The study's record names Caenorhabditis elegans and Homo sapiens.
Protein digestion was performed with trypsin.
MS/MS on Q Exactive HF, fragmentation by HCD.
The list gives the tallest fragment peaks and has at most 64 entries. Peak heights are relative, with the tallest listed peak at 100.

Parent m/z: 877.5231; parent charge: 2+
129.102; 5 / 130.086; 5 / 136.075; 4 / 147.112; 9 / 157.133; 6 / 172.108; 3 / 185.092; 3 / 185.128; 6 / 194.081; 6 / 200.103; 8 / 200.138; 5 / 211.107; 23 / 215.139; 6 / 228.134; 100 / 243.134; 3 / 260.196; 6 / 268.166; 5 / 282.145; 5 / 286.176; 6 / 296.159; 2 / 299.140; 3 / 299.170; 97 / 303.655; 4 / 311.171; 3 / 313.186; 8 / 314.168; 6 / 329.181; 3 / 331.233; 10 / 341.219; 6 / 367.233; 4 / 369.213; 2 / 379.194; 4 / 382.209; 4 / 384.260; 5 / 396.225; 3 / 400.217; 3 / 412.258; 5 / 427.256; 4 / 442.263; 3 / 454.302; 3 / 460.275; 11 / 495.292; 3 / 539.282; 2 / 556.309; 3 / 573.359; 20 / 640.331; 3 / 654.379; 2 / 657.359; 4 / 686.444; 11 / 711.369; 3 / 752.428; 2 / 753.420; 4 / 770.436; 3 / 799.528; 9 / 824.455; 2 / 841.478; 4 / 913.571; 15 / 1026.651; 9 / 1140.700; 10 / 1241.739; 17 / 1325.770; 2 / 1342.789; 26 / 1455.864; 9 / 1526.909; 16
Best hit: VQALTTNLNLILEALK (confidence 0.99)
Modifications: none; Theoretical neutral mass: 1753.0349 Da; Share of listed intensity explained: 89%; Protein: La-related protein 1B (LARP1B, Q659C4); Position in protein: 259-274; Protein's organism: Homo sapiens
Peaks accounted for:
129.102; 5 y1-H2O / 130.086; 5 y1-NH3 / 136.075; 4 ? / 147.112; 9 y1 / 157.133; 6 int. AL-CO / 172.108; 3 int. QA-CO / 185.092; 3 ? / 185.128; 6 int. AL / 194.081; 6 ? / 200.103; 8 int. QA / 200.138; 5 a2 / 211.107; 23 b2-NH3 / 215.139; 6 int. LT / 228.134; 100 b2 / 243.134; 3 int. LE / 260.196; 6 y2 / 268.166; 5 int. ALT-H2O / 282.145; 5 b3-NH3 / 286.176; 6 int. ALT / 296.159; 2 int. LEA-H2O / 299.140; 3 ? / 299.170; 97 b3 / 303.655; 4 ? / 311.171; 3 int. TNL-H2O / 313.186; 8 int. QAL / 314.168; 6 int. LEA / 329.181; 3 int. TNL / 331.233; 10 y3 / 341.219; 6 int. LNL / 367.233; 4 ? / 369.213; 2 ? / 379.194; 4 ? / 382.209; 4 ? / 384.260; 5 a4 / 396.225; 3 ? / 400.217; 3 ? / 412.258; 5 b4 / 427.256; 4 int. ILEA / 442.263; 3 y4-H2O / 454.302; 3 int. LNLI / 460.275; 11 y4 / 495.292; 3 b5-H2O / 539.282; 2 ? / 556.309; 3 ? / 573.359; 20 y5 / 640.331; 3 ? / 654.379; 2 ? / 657.359; 4 ? / 686.444; 11 y6 / 711.369; 3 b7-NH3 / 752.428; 2 ? / 753.420; 4 ? / 770.436; 3 ? / 799.528; 9 y7 / 824.455; 2 b8-NH3 / 841.478; 4 b8 / 913.571; 15 y8 / 1026.651; 9 y9 / 1140.700; 10 y10 / 1241.739; 17 y11 / 1325.770; 2 y12-NH3 / 1342.789; 26 y12 / 1455.864; 9 y13 / 1526.909; 16 y14